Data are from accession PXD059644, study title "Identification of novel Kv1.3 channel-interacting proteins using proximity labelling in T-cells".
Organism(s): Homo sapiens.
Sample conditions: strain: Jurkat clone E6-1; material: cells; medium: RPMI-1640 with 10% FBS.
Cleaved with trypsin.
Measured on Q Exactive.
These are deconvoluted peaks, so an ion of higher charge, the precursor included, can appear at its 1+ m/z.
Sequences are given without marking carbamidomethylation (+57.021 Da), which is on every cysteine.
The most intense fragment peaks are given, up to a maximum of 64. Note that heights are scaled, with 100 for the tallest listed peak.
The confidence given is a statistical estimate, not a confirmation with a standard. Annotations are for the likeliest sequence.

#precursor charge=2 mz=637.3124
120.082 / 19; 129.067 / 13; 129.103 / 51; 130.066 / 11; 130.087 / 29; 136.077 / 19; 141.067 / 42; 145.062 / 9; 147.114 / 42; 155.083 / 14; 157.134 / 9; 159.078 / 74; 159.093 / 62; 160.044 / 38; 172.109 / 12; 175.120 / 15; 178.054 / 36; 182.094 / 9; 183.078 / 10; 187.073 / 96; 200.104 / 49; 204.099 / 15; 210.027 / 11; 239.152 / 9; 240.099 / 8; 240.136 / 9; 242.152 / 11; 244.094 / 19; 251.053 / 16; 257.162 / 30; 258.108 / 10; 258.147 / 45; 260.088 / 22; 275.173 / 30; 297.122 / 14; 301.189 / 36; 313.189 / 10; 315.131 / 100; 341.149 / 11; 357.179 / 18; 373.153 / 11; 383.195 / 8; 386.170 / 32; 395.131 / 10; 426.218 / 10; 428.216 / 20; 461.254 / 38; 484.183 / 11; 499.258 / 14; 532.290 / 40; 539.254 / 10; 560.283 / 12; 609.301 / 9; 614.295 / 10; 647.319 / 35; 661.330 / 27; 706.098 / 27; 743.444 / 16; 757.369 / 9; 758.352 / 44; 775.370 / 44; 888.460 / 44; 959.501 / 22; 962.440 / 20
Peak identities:
- y1, 147.114
- y2, 275.173
- y3, 461.254
- y4, 532.290
- y5, 647.319
- y6, 775.370
- y7, 888.460
- y8, 959.501
- b2, 187.073
- b3, 315.131
- b4, 386.170
- b5, 499.258
- y1-H2O, 129.103
- y1-NH3, 130.087
- y2-H2O, 257.162
- y2-NH3, 258.147
- y6-H2O, 757.369
- y6-NH3, 758.352
- b3-H2O, 297.122
- b6-H2O, 609.301
- a2, 159.078
- internal-QA-CO, 172.109
- internal-QA, 200.104
- internal-EQ-H2O, 240.099
- internal-LQ, 242.152
- internal-QD, 244.094
- internal-EQ, 258.108
- internal-QAL, 313.189
- internal-LQD, 357.179
- internal-DAW, 373.153
- internal-ALQD, 428.216
- imm. W, 159.093
Peptide call: GEQALQDAWQK, 99%
Calculated monoisotopic mass: 1272.6099 Da | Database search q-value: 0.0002 | Protein match: Keratin, type II cytoskeletal 1b (KRT77, Q7Z794) | Location: 417-427 | Observed mass: 1272.610 Da | Order taken from the database: G1-E2